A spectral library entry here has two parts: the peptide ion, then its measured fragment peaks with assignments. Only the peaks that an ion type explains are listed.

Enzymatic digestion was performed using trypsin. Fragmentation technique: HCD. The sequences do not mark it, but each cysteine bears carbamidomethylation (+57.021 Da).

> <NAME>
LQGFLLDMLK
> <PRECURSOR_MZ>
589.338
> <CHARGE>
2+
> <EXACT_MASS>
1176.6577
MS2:
84.05|4.6 "imm. Q-NH3"
84.08|5.8 "imm. K-NH3"
86.10|100.0 "imm. L/I"
101.07|4.9 "imm. Q"
104.05|5.9 "imm. M"
120.08|16.4 "imm. F"
129.10|5.5 "y1-H2O"
130.09|5.0 "y1-NH3"
147.11|8.5 "y1"
205.10|2.6 "internal GF"
225.12|7.1 "b2-NH3"
242.15|11.6 "b2"
260.20|4.0 "y2"
299.17|3.5 "b3"
318.18|5.1 "internal GFL"
342.20|3.1 "internal LLD"
391.24|5.2 "y3"
506.26|6.3 "y4"
523.79|3.0 "y9-H2O^2"
619.35|5.9 "y5"
732.43|5.0 "y6"
936.52|15.0 "y8"
1047.56|3.1 "y9-NH3"
//
Match probability: 99%

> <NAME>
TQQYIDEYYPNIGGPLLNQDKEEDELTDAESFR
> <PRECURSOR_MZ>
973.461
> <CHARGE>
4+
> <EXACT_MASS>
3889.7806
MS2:
325.19|29.7 "internal PNI"
409.22|22.4 "y3"
521.24|29.2 "b4"
609.30|65.6 "y5"
724.33|37.1 "y6"
825.38|47.8 "y7"
896.43|19.3 "y24^3"
938.46|29.5 "y8"
963.44|20.3 "y16^2"
1019.96|22.9 "y17^2"
1041.47|26.6 "b8"
1067.51|26.2 "y9"
1125.03|21.1 "y19^2"
1125.53|32.0 "y19^2 isotope"
1153.54|22.2 "y20^2"
1154.05|46.2 "y20^2 isotope"
1182.06|100.0 "y21^2"
1204.52|19.7 "b9"
1238.62|29.7 "y22^2"
1335.63|22.8 "y24-NH3^2"
1344.16|44.5 "y24^2"
1925.83|20.5 "y16"
//
Match probability: 90%

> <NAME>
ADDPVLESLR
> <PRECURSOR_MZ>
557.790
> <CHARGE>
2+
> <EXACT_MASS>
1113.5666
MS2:
84.05|11.0 "imm. E-H2O"
86.10|100.0 "imm. L/I"
159.08|15.0 "a2"
175.12|37.1 "y1"
187.07|24.6 "b2"
302.10|11.1 "b3"
375.24|13.7 "y3"
407.25|19.1 "y7^2"
504.28|22.8 "y4"
617.36|52.5 "y5"
716.43|23.3 "y6"
813.48|37.5 "y7"
//
Match probability: 99%

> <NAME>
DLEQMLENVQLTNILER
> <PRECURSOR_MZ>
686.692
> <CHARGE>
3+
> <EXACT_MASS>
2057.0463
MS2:
175.12|39.1 "y1"
197.13|13.9 "internal LT-H2O"
201.12|100.0 "a2"
215.14|17.1 "internal LT"
228.14|11.5 "internal VQ"
229.12|29.1 "b2"
240.10|22.0 "internal EQ-H2O"
243.13|23.7 "internal LE"
258.11|18.4 "internal EQ"
304.16|15.4 "y2"
329.18|11.7 "internal LTN"
358.16|23.9 "b3"
417.25|20.6 "y3"
486.22|18.9 "b4"
530.33|19.6 "y4"
617.26|21.2 "b5"
644.37|37.1 "y5"
745.42|87.0 "y6"
858.50|87.5 "y7"
969.55|24.5 "y8-NH3"
986.56|62.1 "y8"
//
Match probability: 99%